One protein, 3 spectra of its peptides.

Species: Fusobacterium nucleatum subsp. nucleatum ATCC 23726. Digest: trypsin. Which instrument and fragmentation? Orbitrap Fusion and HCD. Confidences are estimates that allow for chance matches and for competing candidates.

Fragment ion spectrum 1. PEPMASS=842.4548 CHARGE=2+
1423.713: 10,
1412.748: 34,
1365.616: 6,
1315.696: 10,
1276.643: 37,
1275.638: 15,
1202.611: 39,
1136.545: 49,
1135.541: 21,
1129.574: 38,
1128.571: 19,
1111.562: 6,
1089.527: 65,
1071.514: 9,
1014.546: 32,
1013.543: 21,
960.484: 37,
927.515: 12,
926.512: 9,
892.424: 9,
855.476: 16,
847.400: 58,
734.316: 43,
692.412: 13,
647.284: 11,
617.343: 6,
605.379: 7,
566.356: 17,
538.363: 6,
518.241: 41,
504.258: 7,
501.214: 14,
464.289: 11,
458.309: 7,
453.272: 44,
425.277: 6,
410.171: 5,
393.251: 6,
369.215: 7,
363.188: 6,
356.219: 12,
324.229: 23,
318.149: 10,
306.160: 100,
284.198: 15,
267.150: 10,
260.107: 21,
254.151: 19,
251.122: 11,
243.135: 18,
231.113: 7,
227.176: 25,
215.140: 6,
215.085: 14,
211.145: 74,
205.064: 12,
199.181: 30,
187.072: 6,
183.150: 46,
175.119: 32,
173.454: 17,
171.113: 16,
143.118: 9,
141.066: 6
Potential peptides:
1) ASIPLIEIISEPDMR, 99%
Peak assignments:
ion	m/z
b2-H2O	141.066
y1	175.119
b3-H2O	254.151
y2	306.160
internal IPL	324.229
internal LIE	356.219
b4	369.215
internal PLIE	453.272
b5-H2O	464.289
y4-NH3	501.214
y4	518.241
internal PLIEI	566.356
y5	647.284
y6	734.316
y7	847.400
y8	960.484
y9-H2O	1071.514
y9	1089.527
y10	1202.611
y11	1315.696
y12	1412.748
Probable second peptide in the scan: GAMFFDSAYSFGIIR [z=2] - b3 260.107, y4 458.309, y5 605.379, y6 692.412, y7 855.476, y8 926.512, y9 1013.543, y10 1128.571, y11 1275.638

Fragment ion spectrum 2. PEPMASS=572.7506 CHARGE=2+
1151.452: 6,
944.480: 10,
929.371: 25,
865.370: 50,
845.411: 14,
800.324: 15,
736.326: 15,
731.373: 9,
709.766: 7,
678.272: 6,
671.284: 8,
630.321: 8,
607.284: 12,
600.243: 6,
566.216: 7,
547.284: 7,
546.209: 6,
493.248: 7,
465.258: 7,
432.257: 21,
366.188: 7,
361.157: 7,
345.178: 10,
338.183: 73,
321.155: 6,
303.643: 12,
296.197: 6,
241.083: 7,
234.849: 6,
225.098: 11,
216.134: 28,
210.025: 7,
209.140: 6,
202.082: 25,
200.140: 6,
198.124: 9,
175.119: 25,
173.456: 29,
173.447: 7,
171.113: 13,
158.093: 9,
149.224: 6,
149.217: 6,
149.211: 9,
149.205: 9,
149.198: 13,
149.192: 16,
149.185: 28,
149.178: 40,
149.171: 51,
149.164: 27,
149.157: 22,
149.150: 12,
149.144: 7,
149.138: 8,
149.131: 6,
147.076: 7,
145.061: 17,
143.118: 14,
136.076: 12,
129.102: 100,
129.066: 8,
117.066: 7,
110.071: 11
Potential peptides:
1) SKEEAM[Oxidation]DYR, 99%
Peak assignments:
ion	m/z
imm. Y	136.076
y1-NH3	158.093
y1	175.119
b2-H2O	198.124
b2	216.134
y2-NH3	321.155
y2	338.183
b3	345.178
y4	600.243
y5-CH4SO	607.284
y5	671.284
y6-CH4SO	736.326
y6	800.324
y7-CH4SO	865.370
y7	929.371

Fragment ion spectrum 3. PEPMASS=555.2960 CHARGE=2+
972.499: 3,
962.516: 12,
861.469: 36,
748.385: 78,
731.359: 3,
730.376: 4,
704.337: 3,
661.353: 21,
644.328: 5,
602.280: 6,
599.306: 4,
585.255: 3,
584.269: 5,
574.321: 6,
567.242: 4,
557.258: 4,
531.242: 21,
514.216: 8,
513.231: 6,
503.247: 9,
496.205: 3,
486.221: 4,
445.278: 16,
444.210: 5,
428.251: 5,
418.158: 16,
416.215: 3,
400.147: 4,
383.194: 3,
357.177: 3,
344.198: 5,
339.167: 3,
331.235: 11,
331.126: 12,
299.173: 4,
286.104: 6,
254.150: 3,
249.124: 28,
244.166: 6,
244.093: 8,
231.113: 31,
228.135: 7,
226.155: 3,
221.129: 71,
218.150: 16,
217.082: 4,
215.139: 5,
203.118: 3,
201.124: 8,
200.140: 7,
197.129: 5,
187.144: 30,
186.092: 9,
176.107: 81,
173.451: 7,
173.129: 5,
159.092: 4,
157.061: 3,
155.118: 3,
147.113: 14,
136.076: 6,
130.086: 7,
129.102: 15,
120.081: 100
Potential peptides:
1) FTISSENLAK, 99%
Peak assignments:
ion	m/z
imm. F	120.081
y1-H2O	129.102
y1-NH3	130.086
y1	147.113
internal TI-CO	187.144
internal TI-H2O	197.129
y2-H2O	200.140
y2-NH3	201.124
internal TI	215.139
internal SE	217.082
y2	218.150
a2	221.129
internal NL	228.135
b2-H2O	231.113
internal EN	244.093
b2	249.124
internal NLA	299.173
internal SEN	331.126
y3	331.235
internal ENL-H2O	339.167
b3-H2O	344.198
internal ENL	357.177
internal SSEN	418.158
y4-NH3	428.251
internal SENL	444.210
y4	445.278
y5	574.321
y6-NH3	644.328
y6	661.353
y7-H2O	730.376
y7-NH3	731.359
y7	748.385
y8	861.469
y9	962.516

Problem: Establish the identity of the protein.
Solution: Aspartyl/glutamyl-tRNA(Asn/Gln) amidotransferase subunit B (gatB, Q8R680).

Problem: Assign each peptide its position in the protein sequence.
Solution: ASIPLIEIISEPDMR (148-162), SKEEAMDYR (264-272), FTISSENLAK (366-375).

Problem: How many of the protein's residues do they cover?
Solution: 34 of 481 amino acid residues (7%).